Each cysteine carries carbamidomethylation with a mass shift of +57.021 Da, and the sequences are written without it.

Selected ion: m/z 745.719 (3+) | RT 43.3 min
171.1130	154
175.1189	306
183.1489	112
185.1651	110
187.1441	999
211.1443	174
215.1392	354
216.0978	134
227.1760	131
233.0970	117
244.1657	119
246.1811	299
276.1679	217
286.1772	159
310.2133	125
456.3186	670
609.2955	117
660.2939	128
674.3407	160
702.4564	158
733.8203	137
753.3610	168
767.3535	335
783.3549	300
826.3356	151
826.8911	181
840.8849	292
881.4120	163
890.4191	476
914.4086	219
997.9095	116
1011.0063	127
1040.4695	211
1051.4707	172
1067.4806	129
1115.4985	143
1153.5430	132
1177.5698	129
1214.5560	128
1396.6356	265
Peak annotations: 246.1811 = y2 +VK | 456.3186 = y4 +PL | 702.4564 = y6 +FV | 1011.0063 = y18++ | 674.3407 = y18+++ | 215.1392 = b2 +TI | 286.1772 = b3 +A | 609.2955 = b6 +ADH | 1040.4695 = b10 | 1153.5430 = b11 +L | 1396.6356 = b13 +EN | 767.3535 = b14++ +H | 840.8849 = b15++ +F | 890.4191 = b16++ +V | 881.4120 = b16-H2O++ | 187.1441 = a2 | 183.1489 = int. PL-CO | 211.1443 = int. PL | 310.2133 = int. VPL
Proposed peptide: TIAADHSTQDLENHFVPLVK
Match confidence: confident
Not ruled out: none
Bond coverage: 10 of 19
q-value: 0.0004
Measured neutral mass: 2234.135 Da

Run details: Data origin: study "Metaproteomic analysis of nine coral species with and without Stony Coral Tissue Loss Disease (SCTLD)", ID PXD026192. The sample: organism: Meandrina meandrites; material: coral nubbin (tissue with skeleton). Proteins were proteolysed with trypsin. The mass spectrometer was Orbitrap Fusion Lumos.